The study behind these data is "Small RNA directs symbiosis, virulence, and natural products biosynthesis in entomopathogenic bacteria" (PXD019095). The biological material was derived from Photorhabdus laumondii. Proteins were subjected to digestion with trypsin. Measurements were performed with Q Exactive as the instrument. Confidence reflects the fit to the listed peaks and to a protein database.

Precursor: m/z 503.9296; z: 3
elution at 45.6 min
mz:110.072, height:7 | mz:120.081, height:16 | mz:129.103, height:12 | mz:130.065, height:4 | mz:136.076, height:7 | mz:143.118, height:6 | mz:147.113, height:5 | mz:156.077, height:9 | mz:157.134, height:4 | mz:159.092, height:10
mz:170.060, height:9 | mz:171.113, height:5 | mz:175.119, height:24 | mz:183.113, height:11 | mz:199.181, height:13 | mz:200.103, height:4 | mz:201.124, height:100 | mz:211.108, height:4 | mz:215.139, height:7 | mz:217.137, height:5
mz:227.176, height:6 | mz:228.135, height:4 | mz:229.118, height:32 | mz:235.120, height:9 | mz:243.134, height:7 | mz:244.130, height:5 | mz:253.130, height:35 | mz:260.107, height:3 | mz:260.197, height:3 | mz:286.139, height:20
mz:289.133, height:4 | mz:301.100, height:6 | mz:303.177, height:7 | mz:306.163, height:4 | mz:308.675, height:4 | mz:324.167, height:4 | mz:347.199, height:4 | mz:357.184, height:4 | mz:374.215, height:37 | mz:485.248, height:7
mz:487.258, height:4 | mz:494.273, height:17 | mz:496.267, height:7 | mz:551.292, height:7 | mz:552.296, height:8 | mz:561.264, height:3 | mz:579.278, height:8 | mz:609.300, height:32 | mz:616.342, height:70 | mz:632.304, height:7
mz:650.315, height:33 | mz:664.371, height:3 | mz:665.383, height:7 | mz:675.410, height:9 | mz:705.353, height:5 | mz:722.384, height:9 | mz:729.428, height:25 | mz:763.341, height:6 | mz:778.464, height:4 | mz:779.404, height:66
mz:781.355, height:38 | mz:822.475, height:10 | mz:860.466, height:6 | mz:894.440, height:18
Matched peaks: immonium F 120.08; y1 175.12; b2 244.13; y2 303.18; y5²⁺ 308.68; y3 374.22; y4-H2O 485.25; int MLLE 487.26; b5-H2O 561.26; b5 579.28; y5 616.34; b6-H2O 632.30; b6 650.32; y6 729.43; b7-H2O 763.34; b7 781.36; y7 860.47; b8 894.44
Candidate: KDTSFAMLLEAQR
Estimated probability: 99%
Modifications: none
Chemical formula: C65H108N18O21S
Mass error: +0.8 ppm
Explained intensity: 37%
Bond coverage: 8 of 12
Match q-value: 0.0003
Protein's organism: Photorhabdus laumondii
Neutral mass: 1508.767 Da
Stretches of unproven order: K1-D2, T3-F5, L9-E10